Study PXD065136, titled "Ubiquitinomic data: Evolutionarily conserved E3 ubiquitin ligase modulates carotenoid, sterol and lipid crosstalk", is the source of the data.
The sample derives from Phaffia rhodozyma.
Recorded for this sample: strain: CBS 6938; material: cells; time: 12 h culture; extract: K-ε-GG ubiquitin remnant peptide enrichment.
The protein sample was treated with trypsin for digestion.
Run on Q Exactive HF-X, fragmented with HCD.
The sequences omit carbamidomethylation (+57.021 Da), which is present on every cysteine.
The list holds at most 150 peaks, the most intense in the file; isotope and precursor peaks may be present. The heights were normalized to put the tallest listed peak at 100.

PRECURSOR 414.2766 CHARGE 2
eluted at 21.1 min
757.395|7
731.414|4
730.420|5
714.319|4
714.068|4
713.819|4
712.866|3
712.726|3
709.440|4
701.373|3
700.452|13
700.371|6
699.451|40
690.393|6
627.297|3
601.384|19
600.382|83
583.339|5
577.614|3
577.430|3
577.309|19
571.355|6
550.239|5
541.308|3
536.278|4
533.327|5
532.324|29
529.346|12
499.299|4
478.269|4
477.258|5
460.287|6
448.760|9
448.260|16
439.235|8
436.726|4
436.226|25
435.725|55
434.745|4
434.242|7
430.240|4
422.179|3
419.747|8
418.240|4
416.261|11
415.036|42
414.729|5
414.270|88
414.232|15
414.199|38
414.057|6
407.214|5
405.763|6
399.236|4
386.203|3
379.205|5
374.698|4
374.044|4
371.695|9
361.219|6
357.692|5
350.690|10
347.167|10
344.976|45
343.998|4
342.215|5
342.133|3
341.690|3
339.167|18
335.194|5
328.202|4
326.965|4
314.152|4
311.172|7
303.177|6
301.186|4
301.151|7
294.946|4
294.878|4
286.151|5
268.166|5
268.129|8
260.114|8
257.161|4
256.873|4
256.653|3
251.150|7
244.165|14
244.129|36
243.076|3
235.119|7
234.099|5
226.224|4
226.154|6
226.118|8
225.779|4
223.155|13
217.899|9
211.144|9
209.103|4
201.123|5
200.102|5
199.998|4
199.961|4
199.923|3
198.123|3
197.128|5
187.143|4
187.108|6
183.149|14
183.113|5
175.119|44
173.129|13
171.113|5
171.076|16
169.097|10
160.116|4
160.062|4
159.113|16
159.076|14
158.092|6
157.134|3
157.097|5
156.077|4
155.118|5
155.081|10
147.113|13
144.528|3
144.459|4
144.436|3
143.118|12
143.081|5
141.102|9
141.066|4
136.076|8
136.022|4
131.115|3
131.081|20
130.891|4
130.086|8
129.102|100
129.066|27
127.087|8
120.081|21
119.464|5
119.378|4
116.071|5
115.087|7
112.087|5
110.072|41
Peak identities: y1 +R = 175.119, y3 +GA = 303.177, y4 +I = 416.261, y5 +I = 529.346, y6 +A = 600.382, y7 +V = 699.451, y1-NH3 = 158.092, y3-NH3 = 286.151, y4-NH3 = 399.236, b2-NH3 = 211.144, prec-NH3²⁺ = 405.763, imm. R-NH3 = 112.087, y6 13C = 601.384, y7 13C = 700.452
Rank 1: KVAIIGAR
Confidence in the match: 99%
Mods: none | Elemental formula: C37H70N12O9 | Monoisotopic mass: 826.5389 Da | Precursor mass error: -0.3 ppm | Explained intensity: 17% | Protein match: Acetylglutamate kinase arg6 (A0A0F7SRB3) | Species: Phaffia rhodozyma | Precursor neutral mass: 826.539 Da